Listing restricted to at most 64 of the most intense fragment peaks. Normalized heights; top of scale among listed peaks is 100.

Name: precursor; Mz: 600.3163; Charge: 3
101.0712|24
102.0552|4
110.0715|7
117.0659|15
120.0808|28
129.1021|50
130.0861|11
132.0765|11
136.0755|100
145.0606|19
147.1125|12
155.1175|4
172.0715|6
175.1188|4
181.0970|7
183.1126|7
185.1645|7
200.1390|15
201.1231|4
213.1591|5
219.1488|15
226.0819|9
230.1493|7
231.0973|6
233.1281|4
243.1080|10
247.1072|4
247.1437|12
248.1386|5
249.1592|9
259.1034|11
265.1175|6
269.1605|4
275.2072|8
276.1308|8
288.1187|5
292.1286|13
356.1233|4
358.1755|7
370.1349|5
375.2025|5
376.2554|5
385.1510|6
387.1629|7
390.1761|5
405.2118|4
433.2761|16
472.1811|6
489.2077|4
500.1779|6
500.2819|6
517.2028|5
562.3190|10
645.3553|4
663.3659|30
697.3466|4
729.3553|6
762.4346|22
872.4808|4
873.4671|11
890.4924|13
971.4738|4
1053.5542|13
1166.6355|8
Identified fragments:
mz,ion
136.0755,imm. Y
129.1021,y1-H2O
663.3659,y6
120.0808,imm. F
101.0712,imm. Q
762.4346,y7
145.0606,b2
433.2761,y4
219.1488,FV-CO internal
117.0659,a2
292.1286,YQ internal
1053.5542,y9
890.4924,y8
247.1437,FV internal
147.1125,y1
259.1034,b3
873.4671,y8-NH3
130.0861,y1-NH3
243.1080,NQ internal
562.3190,y5
275.2072,y2
1166.6355,y10
183.1126,VT-H2O internal
185.1645,VL-CO internal
230.1493,TK internal
387.1629,b4
729.3553,b7-NH3
172.0715,GN internal
231.0973,TE internal
375.2025,QFV internal
390.1761,NQF internal
213.1591,VL internal
376.2554,y3
288.1187,TEG internal
370.1349,b4-NH3
517.2028,b5-NH3
872.4808,y8-H2O
201.1231,VT internal
405.2118,LYQ internal
102.0552,imm. E
645.3553,y6-H2O
Top hit: SGNQFVLYQVTEGTKK
Chance of being right: 99%
PTMs: none; Elemental formula: C80H127N21O26; Theoretical neutral mass: 1797.9261 Da; Precursor error: +0.5 ppm; Neutral mass: 1797.927 Da; Residues whose order the peaks leave open: S1-G2, F5-V6

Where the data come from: Sample source (organism): Rattus norvegicus. The proteins were cleaved with trypsin.